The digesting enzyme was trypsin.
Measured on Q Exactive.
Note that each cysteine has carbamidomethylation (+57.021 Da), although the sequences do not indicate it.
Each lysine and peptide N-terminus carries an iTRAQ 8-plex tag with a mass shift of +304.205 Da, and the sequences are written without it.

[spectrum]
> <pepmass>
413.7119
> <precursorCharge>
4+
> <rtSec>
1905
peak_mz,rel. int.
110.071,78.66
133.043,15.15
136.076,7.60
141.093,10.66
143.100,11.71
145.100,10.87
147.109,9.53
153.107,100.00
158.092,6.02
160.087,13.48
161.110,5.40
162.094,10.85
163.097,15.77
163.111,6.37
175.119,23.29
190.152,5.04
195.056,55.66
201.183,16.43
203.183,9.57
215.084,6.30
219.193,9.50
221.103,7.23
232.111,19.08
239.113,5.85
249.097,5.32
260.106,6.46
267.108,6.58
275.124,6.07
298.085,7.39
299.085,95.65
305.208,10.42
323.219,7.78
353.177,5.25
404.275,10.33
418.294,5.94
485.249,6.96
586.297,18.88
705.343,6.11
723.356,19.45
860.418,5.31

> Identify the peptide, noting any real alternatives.
#1 VCVEHHTFYR 99%

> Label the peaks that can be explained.
ion	m/z
imm H	110.071
imm C(cam)	133.043
imm Y	136.076
y1-NH3	158.092
y1	175.119
y5-H2O^2	353.177
b1	404.275
y3	485.249
y4	586.297
y5-H2O	705.343
y5	723.356
y6	860.418

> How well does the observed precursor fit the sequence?
Calculated m/z: 413.7134; error: -3.5 ppm.

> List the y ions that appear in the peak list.
y1, y3, y4, y5 and y6.

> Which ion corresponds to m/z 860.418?
The peak at m/z 860.418 belongs to y6, i.e. the last 6 residues (HHTFYR), charge 1+.